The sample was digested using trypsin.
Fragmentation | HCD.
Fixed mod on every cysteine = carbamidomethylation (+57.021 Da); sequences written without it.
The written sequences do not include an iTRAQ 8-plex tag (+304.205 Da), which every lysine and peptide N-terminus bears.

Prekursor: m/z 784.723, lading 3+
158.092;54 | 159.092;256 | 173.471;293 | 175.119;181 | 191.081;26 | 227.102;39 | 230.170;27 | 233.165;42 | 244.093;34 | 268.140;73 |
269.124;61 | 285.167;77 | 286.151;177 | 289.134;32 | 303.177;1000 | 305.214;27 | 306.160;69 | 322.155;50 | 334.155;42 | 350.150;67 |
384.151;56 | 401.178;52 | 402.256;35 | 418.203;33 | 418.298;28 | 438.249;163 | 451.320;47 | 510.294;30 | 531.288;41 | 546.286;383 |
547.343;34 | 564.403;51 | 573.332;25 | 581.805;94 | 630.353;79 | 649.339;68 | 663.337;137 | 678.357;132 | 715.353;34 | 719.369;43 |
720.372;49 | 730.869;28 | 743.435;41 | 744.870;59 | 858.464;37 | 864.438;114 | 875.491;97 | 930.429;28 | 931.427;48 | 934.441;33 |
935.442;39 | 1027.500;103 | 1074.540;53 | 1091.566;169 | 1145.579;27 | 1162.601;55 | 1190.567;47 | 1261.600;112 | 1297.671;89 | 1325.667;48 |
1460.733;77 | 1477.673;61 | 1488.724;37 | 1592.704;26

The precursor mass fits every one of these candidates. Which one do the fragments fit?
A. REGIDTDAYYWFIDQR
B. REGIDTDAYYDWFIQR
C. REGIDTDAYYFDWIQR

A, peptide REGIDTDAYYWFIDQR.

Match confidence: very strong
Marked peaks:
303.18 y2
546.29 b7++
159.09 imm(W)
175.12 y1
286.15 y2-NH3
1091.57 b7
438.25 b5++
663.34 b9++
678.36 y5
864.44 y6
1261.60 y9
1027.50 y7
875.49 b5
581.81 b8++
1297.67 a9
630.35 b3-NH3
1460.73 a10
285.17 y2-H2O
306.16 internal-WF-CO
350.15 internal-YW
1477.67 y11
744.87 b10++
1162.60 b8
158.09 y1-NH3
1074.54 b7-NH3
401.18 y3-NH3
322.16 internal-YW-CO
1325.67 b9
1190.57 y8
334.16 internal-WF
531.29 y4
743.44 b4-NH3
858.46 b5-NH3
1488.72 b10
244.09 internal-DQ
418.20 y3
1145.58 b8-NH3
305.21 intact tag
1592.70 y12
573.33 b2-NH3